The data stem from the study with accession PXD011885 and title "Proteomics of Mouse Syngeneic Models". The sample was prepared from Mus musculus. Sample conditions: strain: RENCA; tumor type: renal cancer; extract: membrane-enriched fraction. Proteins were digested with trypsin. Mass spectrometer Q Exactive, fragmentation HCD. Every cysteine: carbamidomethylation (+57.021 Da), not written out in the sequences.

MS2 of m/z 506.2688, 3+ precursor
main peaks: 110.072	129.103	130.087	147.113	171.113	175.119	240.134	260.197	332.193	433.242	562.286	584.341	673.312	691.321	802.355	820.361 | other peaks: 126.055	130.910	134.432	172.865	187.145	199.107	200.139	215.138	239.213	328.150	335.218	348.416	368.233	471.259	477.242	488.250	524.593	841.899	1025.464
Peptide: KKPTELEEETNAK, 99%
Modifications: none; Calculated monoisotopic mass: 1515.7781 Da; Intensity explained: 67%; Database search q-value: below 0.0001; Source protein: Golgb1 protein (Golgb1, B2RWW2); Position in protein: 1455-1467; Measured neutral mass: 1515.785 Da; Order not shown by the fragments: P3-E5, N11-A12
Fragment assignments:
b2 2+ 129.103
y1-NH3 130.087
y1 147.113
internal-PT-CO 171.113
internal-PT 199.107
y2-H2O 200.139
internal-PTE 328.150
y3 332.193
y4 433.242
y5 562.286
b5 584.341
y6-H2O 673.312
y6 691.321
y7-H2O 802.355
y7 820.361